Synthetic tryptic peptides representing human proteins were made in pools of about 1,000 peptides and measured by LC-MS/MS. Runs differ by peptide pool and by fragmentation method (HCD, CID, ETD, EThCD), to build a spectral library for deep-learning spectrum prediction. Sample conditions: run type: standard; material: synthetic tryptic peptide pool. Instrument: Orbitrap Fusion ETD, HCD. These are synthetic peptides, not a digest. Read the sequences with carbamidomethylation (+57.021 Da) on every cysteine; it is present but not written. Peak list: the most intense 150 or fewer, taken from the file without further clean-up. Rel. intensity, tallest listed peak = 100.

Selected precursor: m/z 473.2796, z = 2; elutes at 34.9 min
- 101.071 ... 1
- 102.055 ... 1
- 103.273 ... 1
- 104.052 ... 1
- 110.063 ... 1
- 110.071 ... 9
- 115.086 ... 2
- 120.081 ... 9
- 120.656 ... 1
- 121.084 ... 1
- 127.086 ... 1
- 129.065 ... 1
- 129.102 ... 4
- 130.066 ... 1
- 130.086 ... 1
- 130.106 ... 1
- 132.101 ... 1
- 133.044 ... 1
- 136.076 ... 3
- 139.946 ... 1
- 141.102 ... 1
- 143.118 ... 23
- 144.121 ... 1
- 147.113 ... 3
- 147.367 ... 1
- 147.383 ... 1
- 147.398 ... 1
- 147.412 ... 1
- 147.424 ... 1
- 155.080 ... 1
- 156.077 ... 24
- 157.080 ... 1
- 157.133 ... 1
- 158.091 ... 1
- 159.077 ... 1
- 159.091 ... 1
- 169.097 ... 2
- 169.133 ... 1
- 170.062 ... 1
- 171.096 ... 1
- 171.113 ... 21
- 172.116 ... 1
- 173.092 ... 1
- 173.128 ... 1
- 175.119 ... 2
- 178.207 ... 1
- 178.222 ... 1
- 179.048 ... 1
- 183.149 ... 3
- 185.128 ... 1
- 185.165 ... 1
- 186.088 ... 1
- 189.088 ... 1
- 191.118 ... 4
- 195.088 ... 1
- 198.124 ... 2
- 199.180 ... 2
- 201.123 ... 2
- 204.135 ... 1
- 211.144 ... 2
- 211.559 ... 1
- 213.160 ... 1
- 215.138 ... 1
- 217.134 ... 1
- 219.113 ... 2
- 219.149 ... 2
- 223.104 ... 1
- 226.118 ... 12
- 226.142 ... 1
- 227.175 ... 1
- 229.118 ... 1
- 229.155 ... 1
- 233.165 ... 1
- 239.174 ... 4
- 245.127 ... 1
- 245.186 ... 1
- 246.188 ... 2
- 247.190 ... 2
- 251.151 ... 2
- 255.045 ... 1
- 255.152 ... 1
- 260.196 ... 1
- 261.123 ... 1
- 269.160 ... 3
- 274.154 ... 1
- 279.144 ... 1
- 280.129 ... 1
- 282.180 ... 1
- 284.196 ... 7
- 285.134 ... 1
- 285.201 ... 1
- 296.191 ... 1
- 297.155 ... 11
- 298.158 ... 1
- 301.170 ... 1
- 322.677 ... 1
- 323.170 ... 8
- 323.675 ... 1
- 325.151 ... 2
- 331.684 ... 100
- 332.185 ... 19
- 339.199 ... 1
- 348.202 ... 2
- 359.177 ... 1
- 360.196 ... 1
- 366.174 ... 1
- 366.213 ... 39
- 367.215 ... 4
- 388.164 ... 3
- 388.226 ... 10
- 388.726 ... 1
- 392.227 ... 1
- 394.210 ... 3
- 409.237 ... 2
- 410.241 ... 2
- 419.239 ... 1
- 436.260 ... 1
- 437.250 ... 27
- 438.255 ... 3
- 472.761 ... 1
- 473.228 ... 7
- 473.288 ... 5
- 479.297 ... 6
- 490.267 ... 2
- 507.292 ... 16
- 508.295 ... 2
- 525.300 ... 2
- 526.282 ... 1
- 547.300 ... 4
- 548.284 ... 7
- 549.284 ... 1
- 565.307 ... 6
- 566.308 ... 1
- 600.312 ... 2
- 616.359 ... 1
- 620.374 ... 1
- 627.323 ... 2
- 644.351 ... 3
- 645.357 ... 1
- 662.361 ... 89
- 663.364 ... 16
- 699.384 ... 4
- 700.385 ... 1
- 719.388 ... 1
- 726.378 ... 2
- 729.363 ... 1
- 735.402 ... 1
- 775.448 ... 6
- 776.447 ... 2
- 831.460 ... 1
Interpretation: GIIPQAPLH [0.99]
PTMs: none
Molecular formula: C44H72N12O11
Bond coverage: 7 of 8
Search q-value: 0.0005
Labelled peaks:
mz,ion
101.071,imm Q
110.071,imm H
141.102,internal AP-CO
143.118,a2
144.121,a2+i
156.077,y1
157.080,y1+i
169.097,internal AP
171.113,b2
172.116,b2+i
183.149,internal IP-CO
198.124,internal PQ-CO
199.180,internal II-CO
211.144,internal IP
226.118,internal PQ
227.175,internal II
251.151,y2-H2O
269.160,y2
282.180,internal APL
284.196,b3
285.201,b3+i
297.155,internal PQA
298.158,internal PQA+i
323.170,y6-NH3^2
323.675,y6-NH3^2+i
331.684,y6^2
332.185,y6^2+i
339.199,internal IPQ
348.202,y3-H2O
366.213,y3
367.215,y3+i
388.226,y7^2
388.726,y7^2+i
394.210,internal PQAP
410.241,internal IPQA
419.239,y4-H2O
437.250,y4
438.255,y4+i
507.292,internal PQAPL
508.295,internal PQAPL+i
548.284,y5-NH3
549.284,y5-NH3+i
565.307,y5
566.308,y5+i
662.361,y6
663.364,y6+i
775.448,y7
776.447,y7+i